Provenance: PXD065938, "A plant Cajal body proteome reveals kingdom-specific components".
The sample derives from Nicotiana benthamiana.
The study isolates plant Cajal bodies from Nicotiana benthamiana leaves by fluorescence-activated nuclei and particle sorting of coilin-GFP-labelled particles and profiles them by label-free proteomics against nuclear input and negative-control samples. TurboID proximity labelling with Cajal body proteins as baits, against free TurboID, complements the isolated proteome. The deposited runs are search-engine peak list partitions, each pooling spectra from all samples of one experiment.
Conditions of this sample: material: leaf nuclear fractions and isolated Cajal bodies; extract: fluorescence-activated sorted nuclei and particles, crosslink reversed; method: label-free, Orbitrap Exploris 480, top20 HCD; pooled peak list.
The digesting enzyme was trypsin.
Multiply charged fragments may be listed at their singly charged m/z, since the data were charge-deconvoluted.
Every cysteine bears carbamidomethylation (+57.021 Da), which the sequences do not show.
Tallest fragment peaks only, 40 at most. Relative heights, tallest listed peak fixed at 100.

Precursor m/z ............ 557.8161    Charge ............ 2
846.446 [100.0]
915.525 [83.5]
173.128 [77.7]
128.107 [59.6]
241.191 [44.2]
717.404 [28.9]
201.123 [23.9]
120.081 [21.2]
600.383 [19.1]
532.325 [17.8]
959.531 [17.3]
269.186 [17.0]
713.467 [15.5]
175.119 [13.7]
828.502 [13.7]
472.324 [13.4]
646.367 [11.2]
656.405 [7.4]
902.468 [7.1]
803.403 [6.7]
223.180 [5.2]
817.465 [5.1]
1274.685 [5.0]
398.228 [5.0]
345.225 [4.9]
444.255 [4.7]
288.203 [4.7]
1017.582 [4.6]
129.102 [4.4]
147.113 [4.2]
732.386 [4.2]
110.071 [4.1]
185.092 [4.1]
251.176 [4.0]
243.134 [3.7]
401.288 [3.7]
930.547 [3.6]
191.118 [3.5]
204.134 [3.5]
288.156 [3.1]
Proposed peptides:
1. [+42.0106]-LIEANPLFR (0.80)
Peak labels: 120.081 -> imm. F; 128.107 -> a1; 175.119 -> y1; 241.191 -> a2; 243.134 -> int IE; 251.176 -> b2-H2O; 269.186 -> b2; 398.228 -> b3; 532.325 -> y4; 646.367 -> y5; 717.404 -> y6; 846.446 -> y7; 959.531 -> y8